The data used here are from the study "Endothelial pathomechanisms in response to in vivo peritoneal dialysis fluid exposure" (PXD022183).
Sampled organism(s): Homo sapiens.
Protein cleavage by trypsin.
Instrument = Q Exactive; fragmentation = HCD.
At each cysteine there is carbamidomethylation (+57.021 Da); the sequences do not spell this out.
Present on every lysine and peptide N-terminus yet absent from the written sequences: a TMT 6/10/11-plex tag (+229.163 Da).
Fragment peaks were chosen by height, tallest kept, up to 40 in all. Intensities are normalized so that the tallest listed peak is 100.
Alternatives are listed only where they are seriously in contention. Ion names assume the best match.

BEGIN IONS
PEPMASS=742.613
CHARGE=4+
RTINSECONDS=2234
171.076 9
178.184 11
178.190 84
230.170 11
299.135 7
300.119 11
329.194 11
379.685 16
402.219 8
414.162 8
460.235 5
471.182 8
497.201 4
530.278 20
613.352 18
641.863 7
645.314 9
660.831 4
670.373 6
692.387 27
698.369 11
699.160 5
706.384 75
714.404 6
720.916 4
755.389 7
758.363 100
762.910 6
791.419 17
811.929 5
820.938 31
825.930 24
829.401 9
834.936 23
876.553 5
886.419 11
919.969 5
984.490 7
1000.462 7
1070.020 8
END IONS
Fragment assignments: 329.194 (y_3 +GPR); 460.235 (y_4 +M); 645.314 (y_6 +GQ); 758.363 (y_7 +P[+15.9949]); 379.685 (y_7²⁺); 829.401 (y_8 +A); 886.419 (y_9 +G); 1000.462 (y_10 +N); 402.219 (b_2 +GD); 530.278 (b_4 +AG); 698.369 (b_6 +PA); 755.389 (b_7 +G); 613.352 (b_9²⁺ +P[+15.9949]K); 641.863 (b_10²⁺ +G); 706.384 (b_11²⁺ +E); 762.910 (b_12²⁺ +P[+15.9949]); 791.419 (b_13²⁺ +G); 834.936 (b_14²⁺ +S); 919.969 (b_16²⁺ +P[+15.9949]G); 984.490 (b_17²⁺ +E); 1070.020 (b_19²⁺ +NG); 825.930 (b_14-H2O²⁺); 670.373 (a_6); 171.076 (int GP[+15.9949]); 299.135 (int P[+15.9949]GQ); 300.119 (int GEP[+15.9949]); 414.162 (int P[+15.9949]GEN); 471.182 (int P[+15.9949]GENG); 230.170 (intact tag)
Putative IDs:
#1 GDAGPAGP[+15.9949]KGEP[+15.9949]GSP[+15.9949]GENGAP[+15.9949]GQMGPR 0.75
#2 other 0.25